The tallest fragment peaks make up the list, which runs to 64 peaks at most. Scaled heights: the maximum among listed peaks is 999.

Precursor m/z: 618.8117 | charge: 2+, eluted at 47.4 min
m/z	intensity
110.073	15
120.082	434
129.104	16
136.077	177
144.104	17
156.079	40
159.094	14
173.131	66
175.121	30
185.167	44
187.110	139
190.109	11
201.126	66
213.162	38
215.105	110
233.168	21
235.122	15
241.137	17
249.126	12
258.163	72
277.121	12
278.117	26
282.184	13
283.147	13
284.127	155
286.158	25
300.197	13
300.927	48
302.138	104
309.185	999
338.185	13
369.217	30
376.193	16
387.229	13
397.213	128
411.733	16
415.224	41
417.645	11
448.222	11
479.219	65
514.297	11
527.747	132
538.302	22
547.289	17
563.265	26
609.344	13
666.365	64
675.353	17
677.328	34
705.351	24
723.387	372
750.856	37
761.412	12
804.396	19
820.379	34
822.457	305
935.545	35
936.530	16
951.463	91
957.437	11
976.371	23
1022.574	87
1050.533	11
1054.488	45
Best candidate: WVFEQVESGR, 99%
Precursor mass error: +12.4 ppm; Residues whose order the peaks leave open: E7-G9
Labelled peaks: Imm-F at 120.082, Imm-W at 159.094, y1 at 175.121, a2 at 258.163, b2 at 286.158, y4 at 448.222, y5 at 547.289, y6 at 675.353, y7 at 804.396, y8 at 951.463, y9 at 1050.533
Likely interfering peptide: DVSIVGGASIYR, charge 2, m/z 618.84; its peaks: b2 at 215.105, b3 at 302.138, y2 at 338.185, b4 at 415.224, b5 at 514.297, y4 at 538.302, y5 at 609.344, y6 at 666.365, y7 at 723.387, y8 at 822.457, y9 at 935.545, y10 at 1022.574

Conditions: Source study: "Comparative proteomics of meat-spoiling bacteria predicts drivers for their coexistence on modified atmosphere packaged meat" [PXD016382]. Sample conditions: material: bacterial cells; medium: meat simulation medium; time: exponential growth phase. Peptides were produced with trypsin as the protease. The peptide ions were fragmented by HCD; the mass spectrometer was Q Exactive HF-X.